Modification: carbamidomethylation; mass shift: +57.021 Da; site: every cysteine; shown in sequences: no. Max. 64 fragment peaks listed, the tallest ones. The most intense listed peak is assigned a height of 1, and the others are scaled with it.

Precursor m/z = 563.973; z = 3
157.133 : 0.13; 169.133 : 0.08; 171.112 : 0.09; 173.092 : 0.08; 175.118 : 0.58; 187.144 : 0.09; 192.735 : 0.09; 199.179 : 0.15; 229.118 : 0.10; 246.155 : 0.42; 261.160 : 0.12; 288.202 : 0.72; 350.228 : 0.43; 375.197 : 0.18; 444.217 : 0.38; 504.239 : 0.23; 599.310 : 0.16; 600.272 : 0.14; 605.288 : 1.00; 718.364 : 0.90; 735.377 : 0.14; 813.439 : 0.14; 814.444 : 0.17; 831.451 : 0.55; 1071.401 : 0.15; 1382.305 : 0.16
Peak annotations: 171.112 -> b2 | 175.118 -> y1 | 246.155 -> y2 | 261.160 -> internal LF | 375.197 -> y3 | 504.239 -> y4 | 605.288 -> y5 | 718.364 -> y6 | 813.439 -> y7-H2O | 831.451 -> y7
Assignment: LGDAELFLLLTEEAR
Reliability: 99%
Modifications: none | Molecular formula: C76H124N18O25 | Cleavages seen: 8 of 14 | Source protein: Uncharacterized protein (SPO0951, Q5LUV1) | Residues: 31-45 | Taxon: Ruegeria pomeroyi | Observed mass: 1688.897 Da

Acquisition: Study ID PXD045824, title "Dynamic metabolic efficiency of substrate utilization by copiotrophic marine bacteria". The study's record names Alteromonas macleodii and Ruegeria pomeroyi DSS-3. The sample: strain: DSS-3; material: cells; medium: acetate. Proteins were subjected to digestion with trypsin. The measurements were made on Orbitrap Fusion.